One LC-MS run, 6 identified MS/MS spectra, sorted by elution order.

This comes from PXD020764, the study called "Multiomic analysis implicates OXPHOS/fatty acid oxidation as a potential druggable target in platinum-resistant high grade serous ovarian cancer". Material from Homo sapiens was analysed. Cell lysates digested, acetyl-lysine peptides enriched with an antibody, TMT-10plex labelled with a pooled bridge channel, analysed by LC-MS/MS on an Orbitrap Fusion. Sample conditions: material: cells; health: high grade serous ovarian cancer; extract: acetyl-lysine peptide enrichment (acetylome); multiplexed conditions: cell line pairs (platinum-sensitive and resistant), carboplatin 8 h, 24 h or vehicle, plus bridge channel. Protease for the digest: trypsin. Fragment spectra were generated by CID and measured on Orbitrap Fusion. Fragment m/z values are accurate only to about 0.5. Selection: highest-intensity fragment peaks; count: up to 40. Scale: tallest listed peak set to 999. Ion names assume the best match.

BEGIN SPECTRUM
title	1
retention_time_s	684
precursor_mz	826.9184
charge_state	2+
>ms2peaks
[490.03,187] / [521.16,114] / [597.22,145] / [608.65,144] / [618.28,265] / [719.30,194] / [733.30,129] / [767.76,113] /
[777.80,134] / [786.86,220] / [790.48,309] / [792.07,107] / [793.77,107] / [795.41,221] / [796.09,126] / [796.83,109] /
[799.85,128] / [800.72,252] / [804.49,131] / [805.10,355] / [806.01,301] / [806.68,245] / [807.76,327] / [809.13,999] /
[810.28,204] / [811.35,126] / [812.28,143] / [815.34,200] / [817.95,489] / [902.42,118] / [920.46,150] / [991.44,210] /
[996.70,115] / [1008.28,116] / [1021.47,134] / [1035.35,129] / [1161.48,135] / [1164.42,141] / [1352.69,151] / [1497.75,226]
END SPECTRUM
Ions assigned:
| m/z | ion |
|---|---|
| 817.95 | parent-H2O++ |
| 618.28 | b4 |
| 991.44 | b8 |
| 719.30 | b5 |
| 1352.69 | y12 |
| 920.46 | b7 |
| 1164.42 | y10 |
| 1161.48 | b9 |
| 1035.35 | y9 |
| 733.30 | y6 |
| 902.42 | b7-H2O |
Top hit: (+229.16)-ASTETSNAK(+42.01)TSER
Confidence: 99%
Runners-up: none close
Chemical formula: C63[13C]4H114N19[15N]O28 | Precursor error: +0.4 ppm | Protein's organism: Homo sapiens | Observed mass: 1651.822 Da

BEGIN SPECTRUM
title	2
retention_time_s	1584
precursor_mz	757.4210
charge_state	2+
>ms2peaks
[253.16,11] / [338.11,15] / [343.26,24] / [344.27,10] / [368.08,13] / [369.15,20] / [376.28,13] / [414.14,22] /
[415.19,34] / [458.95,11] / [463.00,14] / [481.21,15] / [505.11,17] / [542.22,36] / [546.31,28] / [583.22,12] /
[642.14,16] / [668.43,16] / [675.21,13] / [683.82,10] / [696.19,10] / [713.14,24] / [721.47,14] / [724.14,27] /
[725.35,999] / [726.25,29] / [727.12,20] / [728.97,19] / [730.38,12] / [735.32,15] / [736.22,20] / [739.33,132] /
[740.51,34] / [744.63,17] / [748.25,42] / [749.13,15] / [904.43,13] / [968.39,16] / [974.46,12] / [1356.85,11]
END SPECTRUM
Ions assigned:
| m/z | ion |
|---|---|
| 748.25 | parent-H2O++ |
| 546.31 | y3 |
Top hit: (+229.16)-M(+15.99)YK(+42.01)EEGLK(+229.16)
Confidence: 90%
Runners-up: none close
Chemical formula: C62[13C]8H114N12[15N]2O20S | Precursor error: +0.7 ppm | Protein's organism: Homo sapiens | Observed mass: 1512.827 Da

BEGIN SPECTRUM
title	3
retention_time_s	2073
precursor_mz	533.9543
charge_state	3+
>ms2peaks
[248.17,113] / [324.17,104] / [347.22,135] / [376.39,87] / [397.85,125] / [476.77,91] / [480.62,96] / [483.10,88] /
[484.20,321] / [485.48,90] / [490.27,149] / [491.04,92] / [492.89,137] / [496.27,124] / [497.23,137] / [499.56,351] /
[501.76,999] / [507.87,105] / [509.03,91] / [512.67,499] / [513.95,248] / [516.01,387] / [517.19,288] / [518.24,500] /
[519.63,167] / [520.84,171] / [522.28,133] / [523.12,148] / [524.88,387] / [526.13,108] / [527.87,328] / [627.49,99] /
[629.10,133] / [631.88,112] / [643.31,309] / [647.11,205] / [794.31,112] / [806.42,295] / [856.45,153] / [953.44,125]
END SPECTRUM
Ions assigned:
| m/z | ion |
|---|---|
| 527.87 | parent-H2O+++ |
| 484.20 | y4 |
| 643.31 | b5 |
| 806.42 | b6 |
| 647.11 | y5 |
| 497.23 | b3-H2O |
| 347.22 | y3 |
| 953.44 | b7 |
| 397.85 | y6++ |
| 794.31 | y6 |
| 507.87 | y8++ |
| 324.17 | y5++ |
| 627.49 | b9++ |
Top hit: (+229.16)-AITAGYFYHTAR
Confidence: 99%
Runners-up: none close
Chemical formula: C72[13C]4H111N18[15N]O19 | Precursor error: +0.2 ppm | Protein's organism: Homo sapiens | Observed mass: 1598.841 Da

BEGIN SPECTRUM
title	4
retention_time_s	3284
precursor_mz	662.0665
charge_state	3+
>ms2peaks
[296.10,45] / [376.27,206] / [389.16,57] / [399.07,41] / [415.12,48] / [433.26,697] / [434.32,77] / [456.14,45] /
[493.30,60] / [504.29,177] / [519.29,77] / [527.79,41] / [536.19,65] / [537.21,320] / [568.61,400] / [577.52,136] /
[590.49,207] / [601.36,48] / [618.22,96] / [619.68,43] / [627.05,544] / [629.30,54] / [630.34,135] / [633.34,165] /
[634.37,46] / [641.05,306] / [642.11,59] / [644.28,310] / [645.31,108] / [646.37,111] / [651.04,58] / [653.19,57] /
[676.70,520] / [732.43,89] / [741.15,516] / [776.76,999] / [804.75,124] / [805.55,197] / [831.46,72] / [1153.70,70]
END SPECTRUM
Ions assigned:
| m/z | ion |
|---|---|
| 776.76 | b12++ |
| 433.26 | y2 |
| 627.05 | b9++ |
| 676.70 | b10++ |
| 741.15 | b11++ |
| 376.27 | y1 |
| 504.29 | y3 |
| 633.34 | y4 |
| 577.52 | b8++ |
| 618.22 | b9-H2O++ or b9-NH3++ |
| 732.43 | y5 |
| 434.32 | y2 13C |
| 831.46 | y6 |
| 1153.70 | b8 |
| 601.36 | y9++ |
| 634.37 | y4 13C |
| 527.79 | b7++ |
Top hit: (+229.16)-QLPSQK(+42.01)TVVVEAGK(+229.16)
Confidence: 99%
Runners-up: none close
Chemical formula: C83[13C]8H156N20[15N]2O26 | Precursor error: +0.3 ppm | Protein's organism: Homo sapiens | Observed mass: 1983.178 Da

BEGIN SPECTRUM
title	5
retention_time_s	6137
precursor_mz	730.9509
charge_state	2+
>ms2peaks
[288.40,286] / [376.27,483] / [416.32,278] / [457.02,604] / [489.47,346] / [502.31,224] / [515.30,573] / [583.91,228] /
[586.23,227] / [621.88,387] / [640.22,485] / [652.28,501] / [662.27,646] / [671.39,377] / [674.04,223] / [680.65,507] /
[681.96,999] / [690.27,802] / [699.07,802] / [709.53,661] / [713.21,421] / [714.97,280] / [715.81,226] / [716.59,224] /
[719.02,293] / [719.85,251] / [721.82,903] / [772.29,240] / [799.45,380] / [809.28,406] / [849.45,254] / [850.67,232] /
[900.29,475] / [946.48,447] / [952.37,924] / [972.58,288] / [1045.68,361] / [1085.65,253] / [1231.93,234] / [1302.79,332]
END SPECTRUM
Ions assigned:
| m/z | ion |
|---|---|
| 721.82 | parent-H2O++ |
| 662.27 | b4 |
| 515.30 | b3 |
| 652.28 | y3 |
| 376.27 | y1 |
| 946.48 | y5 |
| 809.28 | b5 |
| 799.45 | y4 |
| 1045.68 | y6 |
| 489.47 | y2 |
| 972.58 | b6 |
| 416.32 | b2 |
| 1085.65 | b7 |
Top hit: (+229.16)-SVVFFYIK(+229.16)
Confidence: 99%
Runners-up: none close
Chemical formula: C68[13C]8H115N11[15N]2O15 | Precursor error: +1.9 ppm | Protein's organism: Homo sapiens | Observed mass: 1459.887 Da

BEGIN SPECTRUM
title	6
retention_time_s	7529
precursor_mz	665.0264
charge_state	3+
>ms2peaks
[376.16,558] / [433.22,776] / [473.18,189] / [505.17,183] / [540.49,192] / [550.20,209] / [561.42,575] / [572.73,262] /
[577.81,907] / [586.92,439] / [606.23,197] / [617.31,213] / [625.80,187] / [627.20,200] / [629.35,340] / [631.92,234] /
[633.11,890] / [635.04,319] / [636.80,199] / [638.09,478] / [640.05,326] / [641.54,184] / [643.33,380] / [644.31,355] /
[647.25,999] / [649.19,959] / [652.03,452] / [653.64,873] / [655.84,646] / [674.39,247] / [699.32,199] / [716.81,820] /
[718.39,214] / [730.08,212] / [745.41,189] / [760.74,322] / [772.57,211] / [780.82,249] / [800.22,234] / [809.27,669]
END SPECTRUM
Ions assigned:
| m/z | ion |
|---|---|
| 716.81 | b10++ |
| 433.22 | y2 |
| 809.27 | b12++ |
| 561.42 | y3 |
| 376.16 | y1 |
| 586.92 | b8++ |
| 780.82 | b11++ |
| 674.39 | y4 |
| 505.17 | b7++ |
Top hit: (+229.16)-NNVAFM(+15.99)SYFLQGK(+229.16)
Confidence: 90%
Runners-up: none close
Chemical formula: C86[13C]8H143N19[15N]2O24S | Precursor error: +1.5 ppm | Protein's organism: Homo sapiens | Observed mass: 1992.057 Da